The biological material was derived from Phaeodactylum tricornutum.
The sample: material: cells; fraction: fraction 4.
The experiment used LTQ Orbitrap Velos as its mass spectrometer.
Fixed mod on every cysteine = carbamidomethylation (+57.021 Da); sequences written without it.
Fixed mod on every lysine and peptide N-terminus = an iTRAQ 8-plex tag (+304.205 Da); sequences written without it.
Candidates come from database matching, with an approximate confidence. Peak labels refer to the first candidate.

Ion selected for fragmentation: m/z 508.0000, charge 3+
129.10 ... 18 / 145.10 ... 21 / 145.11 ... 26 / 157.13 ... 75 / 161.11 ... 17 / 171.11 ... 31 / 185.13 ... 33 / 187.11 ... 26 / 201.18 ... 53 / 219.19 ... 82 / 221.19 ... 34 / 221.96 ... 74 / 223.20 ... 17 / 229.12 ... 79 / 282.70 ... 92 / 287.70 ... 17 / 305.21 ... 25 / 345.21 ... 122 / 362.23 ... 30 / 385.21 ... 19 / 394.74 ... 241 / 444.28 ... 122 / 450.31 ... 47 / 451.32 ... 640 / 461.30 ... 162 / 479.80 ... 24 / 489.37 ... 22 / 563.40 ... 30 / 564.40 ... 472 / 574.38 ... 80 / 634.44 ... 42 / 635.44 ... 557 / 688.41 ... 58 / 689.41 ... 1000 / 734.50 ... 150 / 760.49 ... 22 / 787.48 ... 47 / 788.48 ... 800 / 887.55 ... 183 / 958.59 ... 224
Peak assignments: 451.32 y1+ +K, 564.40 y2+ +I, 282.70 y2++, 635.44 y3+ +A, 734.50 y4+ +V, 362.23 b1+ +G, 461.30 b2+ +V, 574.38 b3+ +L, 689.41 b4+ +D, 788.48 b5+ +V, 887.55 b6+ +V, 958.59 b7+ +A, 760.49 a5+, 157.13 internal AI-CO, 171.11 internal VA, 185.13 internal AI, 229.12 internal LD, 385.21 internal DVVA, 305.21 cleaved tag
Proposed sequence: GVLDVVAIK [99%]
Chemical formula: C56[13C]14H124N16[15N]2O18
Monoisotopic mass: 1520.9751 Da
Precursor mass error: +2.0 ppm
Precursor neutral mass: 1520.978 Da